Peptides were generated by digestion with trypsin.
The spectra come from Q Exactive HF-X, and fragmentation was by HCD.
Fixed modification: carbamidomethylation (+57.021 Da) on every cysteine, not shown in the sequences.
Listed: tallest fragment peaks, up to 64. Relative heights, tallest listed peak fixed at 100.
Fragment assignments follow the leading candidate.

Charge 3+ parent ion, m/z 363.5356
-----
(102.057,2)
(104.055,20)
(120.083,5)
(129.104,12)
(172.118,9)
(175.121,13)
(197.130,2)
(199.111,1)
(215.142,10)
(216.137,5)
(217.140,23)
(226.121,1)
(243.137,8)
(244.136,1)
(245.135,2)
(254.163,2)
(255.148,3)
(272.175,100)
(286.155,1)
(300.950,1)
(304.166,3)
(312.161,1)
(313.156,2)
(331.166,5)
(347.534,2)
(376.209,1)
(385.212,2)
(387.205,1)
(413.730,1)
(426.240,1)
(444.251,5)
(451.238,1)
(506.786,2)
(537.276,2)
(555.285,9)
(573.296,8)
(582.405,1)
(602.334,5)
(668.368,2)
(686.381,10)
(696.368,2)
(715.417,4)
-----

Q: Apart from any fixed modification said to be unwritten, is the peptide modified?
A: No.

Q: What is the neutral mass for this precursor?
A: 1087.585 Da, i.e. (m/z − 1.00728) × 3.

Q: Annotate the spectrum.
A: y1 = 175.121, y2 = 272.175, y3 = 387.205, y5 = 602.334, y6 = 715.417, b2 = 245.135, y2-H2O = 254.163, y2-NH3 = 255.148, y7-H2O++ = 413.730, a2 = 217.140, int. IE-CO = 215.142, int. SK = 216.137, int. IE = 243.137, int. SKD-H2O = 313.156, int. SKD = 331.166, int. ISKD = 444.251, imm. E = 102.057, imm. M = 104.055

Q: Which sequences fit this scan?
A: MIEISKDPR
Match confidence: secure, 99%
Other contenders: nothing close